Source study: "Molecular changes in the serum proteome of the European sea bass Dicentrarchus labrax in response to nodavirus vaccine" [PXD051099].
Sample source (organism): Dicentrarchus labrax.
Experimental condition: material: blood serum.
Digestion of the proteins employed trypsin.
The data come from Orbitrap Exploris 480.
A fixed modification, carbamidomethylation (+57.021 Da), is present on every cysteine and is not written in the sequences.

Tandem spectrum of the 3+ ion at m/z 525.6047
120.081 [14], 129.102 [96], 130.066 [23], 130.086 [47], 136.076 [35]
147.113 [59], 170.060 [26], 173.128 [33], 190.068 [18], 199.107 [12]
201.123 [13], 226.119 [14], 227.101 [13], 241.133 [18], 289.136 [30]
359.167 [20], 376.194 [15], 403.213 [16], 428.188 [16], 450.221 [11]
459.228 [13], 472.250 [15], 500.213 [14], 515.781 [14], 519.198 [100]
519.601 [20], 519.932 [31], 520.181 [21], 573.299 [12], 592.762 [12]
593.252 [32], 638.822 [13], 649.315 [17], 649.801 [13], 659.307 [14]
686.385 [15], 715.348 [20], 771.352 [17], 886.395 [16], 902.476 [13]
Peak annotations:
m/z 129.102: y1-H2O
m/z 130.086: y1-NH3
m/z 136.076: Imm-Y
m/z 147.113: y1
m/z 515.781: y8²⁺
m/z 519.601: precursor-H2O³⁺
m/z 519.932: precursor-NH3³⁺
m/z 573.299: y9²⁺
m/z 592.762: b10-H2O²⁺
m/z 593.252: b10-NH3²⁺
m/z 638.822: y10²⁺
m/z 649.801: b11-NH3²⁺
m/z 902.476: y7
Putative peptide: QGLMDKYDHNLLK
Estimated probability: 0.90
Other candidates: none found
Calculated mass: 1573.7923 Da
Intensity explained: 42%
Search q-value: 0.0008
Species: Dicentrarchus labrax
Cleavage: one end was not made by the enzyme